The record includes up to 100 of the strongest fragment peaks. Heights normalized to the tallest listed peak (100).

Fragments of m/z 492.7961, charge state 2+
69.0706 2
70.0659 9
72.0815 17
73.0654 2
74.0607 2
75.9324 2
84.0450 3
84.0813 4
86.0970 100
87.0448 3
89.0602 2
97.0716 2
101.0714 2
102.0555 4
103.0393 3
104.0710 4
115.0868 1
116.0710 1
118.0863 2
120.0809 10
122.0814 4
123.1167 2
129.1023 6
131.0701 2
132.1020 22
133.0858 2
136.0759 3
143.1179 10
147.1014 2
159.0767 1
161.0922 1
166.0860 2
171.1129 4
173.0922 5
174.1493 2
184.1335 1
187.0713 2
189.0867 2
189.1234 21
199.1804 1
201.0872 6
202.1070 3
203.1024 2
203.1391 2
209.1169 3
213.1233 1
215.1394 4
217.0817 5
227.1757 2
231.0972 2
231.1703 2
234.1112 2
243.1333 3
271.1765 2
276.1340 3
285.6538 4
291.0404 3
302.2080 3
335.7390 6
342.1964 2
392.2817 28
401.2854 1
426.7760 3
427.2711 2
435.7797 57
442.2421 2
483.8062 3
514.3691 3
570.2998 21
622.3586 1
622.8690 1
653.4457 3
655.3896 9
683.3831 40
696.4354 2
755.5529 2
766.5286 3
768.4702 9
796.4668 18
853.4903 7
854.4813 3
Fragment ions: 86.0970 is immonium L/I, 683.3831 is b6, 132.1020 is y1, 189.1234 is y2, 570.2998 is b5, 796.4668 is b7, 72.0815 is immonium V, 768.4702 is a7, 655.3896 is a6, 853.4903 is b8, 171.1129 is y2-H2O, 285.6538 is b5 2+, 102.0555 is immonium E, 84.0450 is immonium E-H2O, 302.2080 is y3, 101.0714 is immonium Q, 442.2421 is b4, 342.1964 is b6 2+, 227.1757 is LI internal, 199.1804 is LI-CO internal
Proposed sequence: REVGQLIGL
P(correct): 90%
Could also be: LQGRDIIGL - 5%
Modifications: none | Theoretical neutral mass: 983.5764 Da | Error: +1.3 ppm | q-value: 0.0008

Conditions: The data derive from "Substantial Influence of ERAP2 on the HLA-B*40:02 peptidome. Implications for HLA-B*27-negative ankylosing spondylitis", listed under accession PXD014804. This sample is of Homo sapiens origin. Conditions of this sample: strain: HMy2.C1R transfected with HLA-B*40:02; material: B lymphoblastoid cells; extract: HLA class I-bound peptides (W6/32 immunoaffinity, acid elution). The peptides under study were measured in the absence of a protease digestion step. Fragmentation was carried out by HCD, with Q Exactive as the instrument.